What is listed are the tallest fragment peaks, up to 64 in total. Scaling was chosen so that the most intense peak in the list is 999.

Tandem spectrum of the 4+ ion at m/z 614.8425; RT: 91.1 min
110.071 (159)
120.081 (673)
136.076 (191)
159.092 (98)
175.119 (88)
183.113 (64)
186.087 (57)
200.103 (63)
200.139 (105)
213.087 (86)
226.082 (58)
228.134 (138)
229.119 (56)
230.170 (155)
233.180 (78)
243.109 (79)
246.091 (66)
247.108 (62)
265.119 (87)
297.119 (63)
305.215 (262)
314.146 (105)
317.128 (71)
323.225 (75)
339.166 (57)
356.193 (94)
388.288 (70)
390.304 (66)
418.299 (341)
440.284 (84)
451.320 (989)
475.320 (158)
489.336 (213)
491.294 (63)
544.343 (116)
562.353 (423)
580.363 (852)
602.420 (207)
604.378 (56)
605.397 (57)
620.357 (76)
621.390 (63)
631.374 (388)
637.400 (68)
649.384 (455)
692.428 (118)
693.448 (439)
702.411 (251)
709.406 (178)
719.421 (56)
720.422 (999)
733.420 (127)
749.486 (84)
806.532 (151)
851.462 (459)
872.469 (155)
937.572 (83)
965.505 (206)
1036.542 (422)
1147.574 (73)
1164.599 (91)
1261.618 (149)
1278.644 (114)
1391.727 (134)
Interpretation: (+304.21)-LGSSAMNAQNIQMLLEK(+304.21)
Confidence in the match: secure
Mods: a TMTpro tag on the N-terminus and a TMTpro tag on K17 | Molecular formula: C93[13C]14H184N24[15N]4O32S2 | Monoisotopic mass: 2455.3424 Da | Mass error: -0.6 ppm | Explained intensity: 71% | Cleavages seen: 16 of 16 | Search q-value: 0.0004
Peak labels: y1 (451.320), y2 (580.363), y3 (693.448), y4 (806.532), y5 (937.572), b1 (418.299), b2 (475.320), b3 (562.353), b4 (649.384), b5 (720.422), b6 (851.462), b7 (965.505), b8 (1036.542), b9 (1164.599), b10 (1278.644), b11 (1391.727), b3-H2O (544.343), b4-H2O (631.374), b5-H2O (702.411), b9-NH3 (1147.574), b10-NH3 (1261.618), a1 (390.304), a4 (621.390), a5 (692.428), internal-NA (186.087), internal-AQ (200.103), internal-NI-CO (200.139), internal-NI (228.134), internal-QN (243.109), internal-MN (246.091), internal-NAQ (314.146), internal-AMN (317.128), internal-QNI (356.193), intact tag (305.215)

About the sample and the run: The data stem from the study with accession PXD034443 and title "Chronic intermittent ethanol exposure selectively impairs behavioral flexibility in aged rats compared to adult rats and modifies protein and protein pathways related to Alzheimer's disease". The sample was sourced from Rattus norvegicus. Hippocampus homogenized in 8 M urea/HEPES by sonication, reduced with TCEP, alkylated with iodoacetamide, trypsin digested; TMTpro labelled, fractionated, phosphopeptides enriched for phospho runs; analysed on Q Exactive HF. Experimental condition: material: hippocampus; time: young adult (8 weeks old at start); tmt mix: ethanol gavage and water gavage rats; fraction: 13. The protein sample was treated with trypsin for digestion. Spectra were acquired on Q Exactive HF.